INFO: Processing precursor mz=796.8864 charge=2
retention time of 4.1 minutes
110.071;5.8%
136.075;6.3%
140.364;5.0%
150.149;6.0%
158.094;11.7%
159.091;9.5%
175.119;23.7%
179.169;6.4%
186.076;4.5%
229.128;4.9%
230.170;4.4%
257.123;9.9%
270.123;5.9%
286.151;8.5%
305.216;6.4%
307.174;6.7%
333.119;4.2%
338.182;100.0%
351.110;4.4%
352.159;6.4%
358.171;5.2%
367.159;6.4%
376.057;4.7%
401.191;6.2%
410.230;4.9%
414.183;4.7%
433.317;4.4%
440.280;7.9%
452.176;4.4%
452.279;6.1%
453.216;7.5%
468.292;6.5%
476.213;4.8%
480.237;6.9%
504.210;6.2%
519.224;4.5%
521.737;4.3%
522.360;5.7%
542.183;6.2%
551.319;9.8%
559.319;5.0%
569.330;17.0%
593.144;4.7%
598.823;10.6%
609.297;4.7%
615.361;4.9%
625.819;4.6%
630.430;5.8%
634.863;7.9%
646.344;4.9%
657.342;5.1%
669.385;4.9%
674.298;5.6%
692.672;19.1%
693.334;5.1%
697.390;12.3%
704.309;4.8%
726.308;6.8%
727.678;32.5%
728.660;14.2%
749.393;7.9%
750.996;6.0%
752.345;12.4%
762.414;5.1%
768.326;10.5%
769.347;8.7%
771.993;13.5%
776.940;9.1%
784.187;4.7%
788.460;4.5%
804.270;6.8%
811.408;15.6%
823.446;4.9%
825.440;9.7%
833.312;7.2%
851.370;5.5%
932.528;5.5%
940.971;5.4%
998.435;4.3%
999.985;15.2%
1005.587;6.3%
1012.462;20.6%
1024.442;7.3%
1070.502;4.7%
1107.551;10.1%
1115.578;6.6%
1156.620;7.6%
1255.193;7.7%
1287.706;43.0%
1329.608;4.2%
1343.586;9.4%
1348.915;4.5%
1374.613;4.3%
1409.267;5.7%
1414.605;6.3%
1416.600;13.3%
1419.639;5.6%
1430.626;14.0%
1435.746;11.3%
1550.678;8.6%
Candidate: [TMTpro]-YTQQWEDYR
Assignment confidence: 99%
Alternative assignments: none in contention
Calculated mass: 1591.7592 Da | Precursor mass error: -0.6 ppm | Explained intensity: 28% | Bond coverage: 6 of 8 | Species: Homo sapiens | Termini: one end was not made by the enzyme
What each peak is:
m/z 136.075: imm(Y)
m/z 158.094: y1-NH3
m/z 159.091: imm(W)
m/z 175.119: y1
m/z 305.216: intact tag
m/z 338.182: y2
m/z 358.171: int TQQ
m/z 440.280: a1
m/z 453.216: y3
m/z 504.210: y7-NH3++
m/z 551.319: b2-H2O
m/z 569.330: b2
m/z 669.385: a3
m/z 697.390: b3
m/z 768.326: y5
m/z 825.440: b4
m/z 1024.442: y7

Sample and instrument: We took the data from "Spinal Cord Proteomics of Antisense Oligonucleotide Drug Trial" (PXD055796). The specimen is from Homo sapiens. Recorded for this sample: run type: fraction series; material: spinal cord tissue; extract: high-pH reversed-phase peptide fraction; fraction: 55. Digestion enzyme: trypsin. Precursors were fragmented using HCD; instrument: Orbitrap Astral.